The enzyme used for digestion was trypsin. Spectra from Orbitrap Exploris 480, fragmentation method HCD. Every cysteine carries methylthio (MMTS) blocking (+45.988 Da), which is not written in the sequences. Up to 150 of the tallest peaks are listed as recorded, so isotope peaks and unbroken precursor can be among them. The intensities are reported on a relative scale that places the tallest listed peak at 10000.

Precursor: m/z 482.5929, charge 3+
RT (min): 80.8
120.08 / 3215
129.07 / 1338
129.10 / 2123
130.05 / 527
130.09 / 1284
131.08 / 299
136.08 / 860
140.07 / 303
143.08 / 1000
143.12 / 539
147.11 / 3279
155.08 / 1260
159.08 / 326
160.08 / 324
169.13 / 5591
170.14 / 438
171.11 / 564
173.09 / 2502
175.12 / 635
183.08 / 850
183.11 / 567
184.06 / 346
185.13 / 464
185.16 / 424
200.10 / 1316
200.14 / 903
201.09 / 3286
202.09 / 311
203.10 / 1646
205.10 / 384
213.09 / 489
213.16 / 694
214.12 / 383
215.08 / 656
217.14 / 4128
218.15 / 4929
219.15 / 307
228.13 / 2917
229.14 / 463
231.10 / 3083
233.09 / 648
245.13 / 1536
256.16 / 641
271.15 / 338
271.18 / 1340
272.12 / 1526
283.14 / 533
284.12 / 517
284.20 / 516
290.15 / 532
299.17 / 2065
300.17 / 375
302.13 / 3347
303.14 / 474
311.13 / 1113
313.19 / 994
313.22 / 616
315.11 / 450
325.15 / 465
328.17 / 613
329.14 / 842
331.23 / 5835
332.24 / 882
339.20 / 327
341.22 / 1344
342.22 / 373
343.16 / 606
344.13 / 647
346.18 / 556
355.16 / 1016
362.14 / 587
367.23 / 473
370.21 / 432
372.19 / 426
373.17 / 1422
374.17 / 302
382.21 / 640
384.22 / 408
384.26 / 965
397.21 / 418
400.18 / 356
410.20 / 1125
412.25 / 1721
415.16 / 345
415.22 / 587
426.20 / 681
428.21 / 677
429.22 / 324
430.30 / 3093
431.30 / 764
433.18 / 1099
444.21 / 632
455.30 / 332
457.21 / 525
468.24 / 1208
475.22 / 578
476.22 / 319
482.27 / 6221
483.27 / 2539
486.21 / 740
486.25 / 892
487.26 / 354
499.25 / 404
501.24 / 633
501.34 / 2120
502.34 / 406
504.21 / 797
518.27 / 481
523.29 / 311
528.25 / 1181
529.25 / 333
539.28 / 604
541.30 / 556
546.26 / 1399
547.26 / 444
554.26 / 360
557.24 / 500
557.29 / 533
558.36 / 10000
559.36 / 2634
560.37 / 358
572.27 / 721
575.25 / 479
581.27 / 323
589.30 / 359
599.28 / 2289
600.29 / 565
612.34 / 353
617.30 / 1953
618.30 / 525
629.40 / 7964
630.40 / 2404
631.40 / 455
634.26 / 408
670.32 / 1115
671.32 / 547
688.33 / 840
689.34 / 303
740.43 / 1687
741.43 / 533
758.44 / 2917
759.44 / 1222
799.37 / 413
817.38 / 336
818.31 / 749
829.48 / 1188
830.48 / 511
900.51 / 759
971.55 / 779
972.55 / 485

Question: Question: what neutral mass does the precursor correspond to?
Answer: 1444.757 Da; that is (m/z − 1.00728) times 3.

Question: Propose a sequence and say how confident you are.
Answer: LMTEAAAEAGAVLAK
Chance of being right: 99%
Next best: none

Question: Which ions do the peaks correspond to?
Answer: 129.07 is AG internal | 129.10 is y1-H2O | 130.09 is y1-NH3 | 143.08 is AA internal | 143.12 is AV-CO internal | 147.11 is y1 | 171.11 is AV internal | 173.09 is EA-CO internal | 183.08 is EA-H2O internal | 185.13 is LA internal | 185.16 is VL-CO internal | 200.10 is AGA internal | 200.14 is y2-H2O | 201.09 is EA internal | 202.09 is EA internal isotope | 203.10 is TE-CO internal | 205.10 is MT-CO internal | 213.09 is TE-H2O internal | 213.16 is VL internal | 214.12 is AAA internal | 215.08 is MT-H2O internal | 217.14 is a2 | 218.15 is y2 | 219.15 is y2 isotope | 228.13 is GAV internal | 229.14 is GAV internal isotope | 231.10 is TE internal | 233.09 is MT internal | 245.13 is b2 | 272.12 is EAA internal | 284.12 is TEA-H2O internal | 284.20 is AVL internal | 299.17 is AGAV internal | 300.17 is AGAV internal isotope | 302.13 is TEA internal | 303.14 is TEA internal isotope | 313.22 is y3-H2O | 328.17 is b3-H2O | 329.14 is AEAG internal | 331.23 is y3 | 332.24 is y3 isotope | 341.22 is GAVL internal | 342.22 is GAVL internal isotope | 343.16 is EAAA internal | 344.13 is MTE-H2O internal | 346.18 is b3 | 362.14 is MTE internal | 373.17 is TEAA internal | 374.17 is TEAA internal isotope | 430.30 is y4 | 431.30 is y4 isotope | 433.18 is MTEA internal | 457.21 is b4-H2O | 475.22 is b4 | 476.22 is b4 isotope | 501.34 is y5 | 502.34 is y5 isotope | 518.27 is a5 | 528.25 is b5-H2O | 529.25 is b5-H2O isotope | 546.26 is b5 | 547.26 is b5 isotope | 558.36 is y6 | 559.36 is y6 isotope | 560.37 is y6 2nd isotope | 589.30 is a6 | 599.28 is b6-H2O | 600.29 is b6-H2O isotope | 617.30 is b6 | 618.30 is b6 isotope | 629.40 is y7 | 630.40 is y7 isotope | 631.40 is y7 2nd isotope | 670.32 is b7-H2O | 671.32 is b7-H2O isotope | 688.33 is b7 | 689.34 is b7 isotope | 740.43 is y8-H2O | 741.43 is y8-H2O isotope | 758.44 is y8 | 759.44 is y8 isotope | 799.37 is b8-H2O | 817.38 is b8 | 829.48 is y9 | 830.48 is y9 isotope | 900.51 is y10 | 971.55 is y11 | 972.55 is y11 isotope

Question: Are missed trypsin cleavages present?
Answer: No.

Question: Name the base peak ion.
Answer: m/z 558.36, ion y6, the last 6 residues (GAVLAK), charge 1+.

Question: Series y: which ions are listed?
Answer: y1, y2, y3, y4, y5, y6, y7, y8, y9, y10 and y11.